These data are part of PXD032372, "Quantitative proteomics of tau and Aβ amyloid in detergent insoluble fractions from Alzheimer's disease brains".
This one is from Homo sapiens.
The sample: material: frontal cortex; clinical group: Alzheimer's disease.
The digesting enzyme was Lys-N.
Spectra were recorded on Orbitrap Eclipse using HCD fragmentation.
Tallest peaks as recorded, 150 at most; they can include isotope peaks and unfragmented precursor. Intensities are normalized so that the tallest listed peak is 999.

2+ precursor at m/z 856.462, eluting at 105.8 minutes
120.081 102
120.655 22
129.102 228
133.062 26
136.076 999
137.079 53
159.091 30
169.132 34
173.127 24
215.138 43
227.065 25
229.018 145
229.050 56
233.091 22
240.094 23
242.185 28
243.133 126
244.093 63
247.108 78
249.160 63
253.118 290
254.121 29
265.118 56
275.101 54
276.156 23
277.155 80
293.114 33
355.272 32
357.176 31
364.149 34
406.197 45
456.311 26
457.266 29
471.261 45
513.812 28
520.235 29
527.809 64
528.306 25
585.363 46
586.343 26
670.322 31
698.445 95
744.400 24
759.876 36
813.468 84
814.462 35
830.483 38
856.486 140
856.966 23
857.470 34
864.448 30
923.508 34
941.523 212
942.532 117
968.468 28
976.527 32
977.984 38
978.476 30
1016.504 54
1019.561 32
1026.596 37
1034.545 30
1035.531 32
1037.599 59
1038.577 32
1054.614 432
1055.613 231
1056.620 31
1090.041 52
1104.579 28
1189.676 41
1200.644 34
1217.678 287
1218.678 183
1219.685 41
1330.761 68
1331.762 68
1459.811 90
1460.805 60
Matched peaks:
immonium Y 136.076
b9 1054.614
y2 253.118
b10 1217.678
b9 13C 1055.613
b8 941.523
b10 13C 1218.678
internal-LE 243.133
b8 13C 942.532
b6 698.445
b12 1459.811
b7 813.468
internal-LY 277.155
b11 13C 1331.762
b11 1330.761
b9^2+ 527.809
internal-LY-CO 249.160
internal-DQ 244.093
b12 13C 1460.805
b9-NH3 1037.599
internal-EY-CO 265.118
internal-EY-H2O 275.101
immonium Y 13C 137.079
b5 585.363
internal-YLE 406.197
b8^2+ 471.261
internal-TI 215.138
b10 13C2 1219.685
a10 1189.676
y3-H2O 364.149
b10-NH3 1200.644
b8-H2O 923.508
internal-EY 293.114
b3 355.272
internal-IDQ 357.176
b9 13C2 1056.620
internal-LLET 457.266
y2 13C 254.121
b2 242.185
Shortlist:
- KLLETIDQLYLEYA (secure, 99%)
Formula: C80H126N16O25; Calculated mass: 1710.9080 Da; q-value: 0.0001; Protein match: Alpha-actinin-1 (ACTN1, P12814); Residues: 502-515; Protein's organism: Homo sapiens; Residues whose order the peaks leave open: K1-L2, E4-T5, Y13-A14